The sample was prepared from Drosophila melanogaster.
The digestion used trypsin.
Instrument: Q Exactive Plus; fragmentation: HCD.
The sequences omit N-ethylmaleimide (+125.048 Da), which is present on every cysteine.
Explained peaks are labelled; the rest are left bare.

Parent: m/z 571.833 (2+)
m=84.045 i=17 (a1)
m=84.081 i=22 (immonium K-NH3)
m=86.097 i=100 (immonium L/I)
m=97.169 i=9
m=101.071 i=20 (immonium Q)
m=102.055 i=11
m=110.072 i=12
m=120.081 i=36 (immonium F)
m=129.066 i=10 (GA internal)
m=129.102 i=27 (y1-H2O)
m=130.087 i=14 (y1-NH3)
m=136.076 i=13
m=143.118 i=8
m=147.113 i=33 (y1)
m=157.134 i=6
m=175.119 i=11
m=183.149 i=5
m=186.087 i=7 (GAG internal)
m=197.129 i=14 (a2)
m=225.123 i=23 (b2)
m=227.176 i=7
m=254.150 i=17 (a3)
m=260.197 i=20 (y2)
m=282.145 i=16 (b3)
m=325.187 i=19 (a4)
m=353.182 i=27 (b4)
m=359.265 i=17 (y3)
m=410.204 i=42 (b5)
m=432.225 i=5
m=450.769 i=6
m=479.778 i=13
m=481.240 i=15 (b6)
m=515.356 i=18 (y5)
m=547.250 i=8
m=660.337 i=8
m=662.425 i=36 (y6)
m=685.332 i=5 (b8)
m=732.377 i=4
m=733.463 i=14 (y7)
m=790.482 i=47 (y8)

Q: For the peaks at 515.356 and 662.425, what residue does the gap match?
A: The interval measures 147.069 and matches phenylalanine (F), residue mass 147.068.

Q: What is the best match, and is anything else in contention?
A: [Gln->pyro-Glu]-QLGAGAFGVVLK
Estimated probability: 0.99

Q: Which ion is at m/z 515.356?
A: The identity of the m/z 515.356 peak is y5: the last 5 residues (GVVLK), charge 1+.

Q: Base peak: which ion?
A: m/z 86.097 = immonium L/I; the immonium ion of leucine or isoleucine.

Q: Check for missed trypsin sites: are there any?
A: The peptide contains none.

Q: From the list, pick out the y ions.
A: y1, y2, y3, y5, y6, y7 and y8.